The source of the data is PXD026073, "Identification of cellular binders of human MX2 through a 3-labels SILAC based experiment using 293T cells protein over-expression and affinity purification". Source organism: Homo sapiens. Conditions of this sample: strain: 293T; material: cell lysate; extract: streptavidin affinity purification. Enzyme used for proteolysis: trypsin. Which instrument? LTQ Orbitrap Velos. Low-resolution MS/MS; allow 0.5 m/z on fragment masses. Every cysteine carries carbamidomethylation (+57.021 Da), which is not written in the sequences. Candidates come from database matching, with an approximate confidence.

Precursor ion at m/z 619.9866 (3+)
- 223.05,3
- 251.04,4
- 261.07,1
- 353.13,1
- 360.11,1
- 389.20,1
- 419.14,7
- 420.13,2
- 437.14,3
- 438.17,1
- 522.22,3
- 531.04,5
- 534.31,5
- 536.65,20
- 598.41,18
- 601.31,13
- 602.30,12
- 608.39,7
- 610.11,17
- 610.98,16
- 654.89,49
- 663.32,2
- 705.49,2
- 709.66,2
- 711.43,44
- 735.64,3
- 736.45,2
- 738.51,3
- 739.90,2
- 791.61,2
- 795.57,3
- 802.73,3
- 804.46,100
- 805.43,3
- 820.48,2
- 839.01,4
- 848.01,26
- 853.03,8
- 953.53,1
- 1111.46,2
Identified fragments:
- 534.31: y9^2
- 598.41: y10^2 +Q
- 654.89: y11^2 +L
- 711.43: y12^2 +L
- 804.46: y13^2 +W
- 536.65: y13^3
- 848.01: y14^2 +S
- 251.04: b2 +YS
- 437.14: b3 +W
- 663.32: b5 +LL
- 795.57: y13-H2O^2
- 839.01: y14-H2O^2
- 419.14: b3-H2O
- 223.05: a2
- 522.22: a4
- 420.13: b3-H2O iso1
- 438.17: b3 iso1
Peptide call: YSWLLQEQSETATK(+8)R(+10) - 90%
PTMs: a heavy SILAC label on K14 and a heavy SILAC label on R15
Elemental formula: C69[13C]12H126N16[15N]6O27
Matched intensity: 73%
Cleavages seen: 6 of 14
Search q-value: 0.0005
Protein match: Interferon-induced GTP-binding protein Mx2 (MX2, P20592)
Precursor neutral mass: 1856.938 Da
Order not shown by the fragments: E7-R15